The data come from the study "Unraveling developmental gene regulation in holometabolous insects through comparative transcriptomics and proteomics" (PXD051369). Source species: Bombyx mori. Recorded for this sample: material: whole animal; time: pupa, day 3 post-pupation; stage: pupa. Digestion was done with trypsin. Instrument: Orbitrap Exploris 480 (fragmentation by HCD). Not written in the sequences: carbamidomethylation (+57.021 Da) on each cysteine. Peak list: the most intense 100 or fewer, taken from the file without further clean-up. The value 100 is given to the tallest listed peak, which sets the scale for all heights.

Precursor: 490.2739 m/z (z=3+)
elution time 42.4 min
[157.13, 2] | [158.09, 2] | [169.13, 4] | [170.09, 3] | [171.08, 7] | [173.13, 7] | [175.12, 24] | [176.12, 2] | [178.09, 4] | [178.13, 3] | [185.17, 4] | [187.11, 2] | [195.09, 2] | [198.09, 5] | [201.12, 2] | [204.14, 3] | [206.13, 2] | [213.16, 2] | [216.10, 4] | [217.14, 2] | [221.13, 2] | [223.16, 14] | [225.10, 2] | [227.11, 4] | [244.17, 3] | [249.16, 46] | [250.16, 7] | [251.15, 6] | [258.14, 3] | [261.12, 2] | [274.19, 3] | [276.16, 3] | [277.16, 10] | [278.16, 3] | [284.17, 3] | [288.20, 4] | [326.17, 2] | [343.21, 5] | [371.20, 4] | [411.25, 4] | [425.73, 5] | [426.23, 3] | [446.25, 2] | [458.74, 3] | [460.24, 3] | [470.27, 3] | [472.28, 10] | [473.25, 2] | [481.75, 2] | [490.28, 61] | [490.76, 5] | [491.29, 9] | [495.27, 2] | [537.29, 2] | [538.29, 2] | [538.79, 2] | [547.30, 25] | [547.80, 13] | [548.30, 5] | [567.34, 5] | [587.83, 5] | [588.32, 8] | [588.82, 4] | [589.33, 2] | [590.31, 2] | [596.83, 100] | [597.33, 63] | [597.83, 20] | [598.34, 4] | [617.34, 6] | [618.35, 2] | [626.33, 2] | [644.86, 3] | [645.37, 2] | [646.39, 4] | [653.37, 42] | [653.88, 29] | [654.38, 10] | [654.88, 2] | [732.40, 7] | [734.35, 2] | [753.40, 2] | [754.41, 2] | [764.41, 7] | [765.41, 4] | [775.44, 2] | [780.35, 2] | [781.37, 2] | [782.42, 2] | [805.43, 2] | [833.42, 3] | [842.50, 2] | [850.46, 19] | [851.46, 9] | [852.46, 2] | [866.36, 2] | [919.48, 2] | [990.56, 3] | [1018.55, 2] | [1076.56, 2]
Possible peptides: {"YLVSRPGEGVHVR": "99%"}
Modifications: none; Calculated mass: 1467.7946 Da; Bonds covered: 9 of 12
Peaks accounted for:
175.12: y1
274.19: y2
411.25: y3
206.13: y3++
567.34: y5
284.17: y5++
753.40: y7
850.46: y8
425.73: y8++
547.30: y10++
596.83: y11++
653.37: y12++
277.16: b2
158.09: y1-NH3
833.42: y8-NH3
495.27: y9-NH3++
1076.56: y10-NH3
538.79: y10-NH3++
587.83: y11-H2O++
588.32: y11-NH3++
644.86: y12-NH3++
249.16: a2
185.17: internal-LV-CO
187.11: internal-VS
213.16: internal-LV
343.21: internal-VSR
176.12: y1 iso1
250.16: a2 iso1
278.16: b2 iso1
426.23: y8++ iso1
547.80: y10++ iso1
548.30: y10++ iso2
588.82: y11-NH3++ iso1
589.33: y11-NH3++ iso2
597.33: y11++ iso1
597.83: y11++ iso2
598.34: y11++ iso3
645.37: y12-NH3++ iso1
653.88: y12++ iso1
654.38: y12++ iso2
654.88: y12++ iso3
851.46: y8 iso1
852.46: y8 iso2